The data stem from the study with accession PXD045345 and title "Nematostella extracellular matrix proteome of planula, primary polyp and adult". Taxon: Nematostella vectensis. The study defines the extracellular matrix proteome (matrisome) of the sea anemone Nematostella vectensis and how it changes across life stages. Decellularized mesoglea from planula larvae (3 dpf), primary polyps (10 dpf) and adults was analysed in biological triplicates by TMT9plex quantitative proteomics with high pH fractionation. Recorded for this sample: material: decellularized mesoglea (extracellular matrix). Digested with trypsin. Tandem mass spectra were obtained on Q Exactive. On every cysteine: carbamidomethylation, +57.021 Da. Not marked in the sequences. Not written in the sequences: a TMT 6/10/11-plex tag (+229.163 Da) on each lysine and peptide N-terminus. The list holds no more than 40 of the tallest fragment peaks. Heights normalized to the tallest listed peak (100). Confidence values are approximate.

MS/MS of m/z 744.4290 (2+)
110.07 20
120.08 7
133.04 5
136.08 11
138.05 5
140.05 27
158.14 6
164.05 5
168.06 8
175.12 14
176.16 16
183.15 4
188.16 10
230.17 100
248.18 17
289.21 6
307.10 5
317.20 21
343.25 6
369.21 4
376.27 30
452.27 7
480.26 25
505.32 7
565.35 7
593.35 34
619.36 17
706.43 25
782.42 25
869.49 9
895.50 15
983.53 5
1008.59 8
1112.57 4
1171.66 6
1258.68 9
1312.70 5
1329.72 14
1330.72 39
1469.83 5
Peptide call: SYLIYNEK
Estimated probability: 99%
Modified residues: only the fixed ones; Calculated mass: 1486.8437 Da; Error: -0.2 ppm; Matched intensity: 61%; Protein: Uncharacterized protein (NEMVEDRAFT_v1g213955, A7SL33); Residues: 75-82; Measured neutral mass: 1486.843 Da
Identified fragments: 376.27: y1 +K | 505.32: y2 +E | 619.36: y3 +N | 782.42: y4 +Y | 895.50: y5 +I | 1008.59: y6 +L | 1171.66: y7 +Y | 317.20: b1 +S | 480.26: b2 +Y | 593.35: b3 +L | 706.43: b4 +I | 869.49: b5 +Y | 983.53: b6 +N | 1112.57: b7 +E | 289.21: a1 | 452.27: a2 | 565.35: a3 | 136.08: imm Y | 230.17: intact tag